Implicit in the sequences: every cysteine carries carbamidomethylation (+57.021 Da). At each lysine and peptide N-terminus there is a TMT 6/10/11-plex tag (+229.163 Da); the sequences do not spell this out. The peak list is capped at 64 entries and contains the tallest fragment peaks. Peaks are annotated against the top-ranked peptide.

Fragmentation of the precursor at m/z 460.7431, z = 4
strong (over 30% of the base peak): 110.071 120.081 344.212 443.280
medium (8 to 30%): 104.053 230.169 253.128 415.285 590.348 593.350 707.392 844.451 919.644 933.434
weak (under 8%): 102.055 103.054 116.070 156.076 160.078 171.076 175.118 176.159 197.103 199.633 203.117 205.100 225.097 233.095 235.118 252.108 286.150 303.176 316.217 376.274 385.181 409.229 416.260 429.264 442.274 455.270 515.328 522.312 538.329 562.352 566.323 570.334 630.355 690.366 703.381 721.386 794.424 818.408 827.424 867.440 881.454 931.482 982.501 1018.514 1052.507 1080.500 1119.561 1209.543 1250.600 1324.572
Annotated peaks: 156.076 y1, 253.128 y2, 409.229 y3, 522.312 y4, 593.350 y5, 707.392 y6, 844.451 y7, 931.482 y8, 1018.514 y9, 1119.561 y10, 1250.600 y11, 344.212 b1, 443.280 b2, 590.348 b3, 721.386 b4, 235.118 y2-H2O, 690.366 y6-NH3, 827.424 y7-NH3, 703.381 b4-H2O, 316.217 a1, 415.285 a2, 562.352 a3, 197.103 internal SH-CO, 205.100 internal MT-CO, 225.097 internal SH, 233.095 internal MT, 252.108 internal HN, 455.270 internal NALR, 104.053 imm. M, 110.071 imm. H, 120.081 imm. F, 230.169 tag ion
Candidate: NVFMTSSHNALRPH
Match confidence: 0.99
Mods: only the fixed ones
Molecular formula: C77[13C]4H127N24[15N]O22S
Theoretical neutral mass: 1838.9413 Da
Explained intensity: 80%
Bond coverage: 13 of 13
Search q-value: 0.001
Source protein: Uncharacterized protein (NEMVEDRAFT_v1g207973, A7S7G4)
Cleavage: one end was not made by the enzyme

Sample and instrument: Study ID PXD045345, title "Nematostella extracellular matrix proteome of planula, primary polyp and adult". Biological source: Nematostella vectensis. Sample details: material: decellularized mesoglea (extracellular matrix). Enzyme: trypsin. Measurements were performed with Q Exactive as the instrument.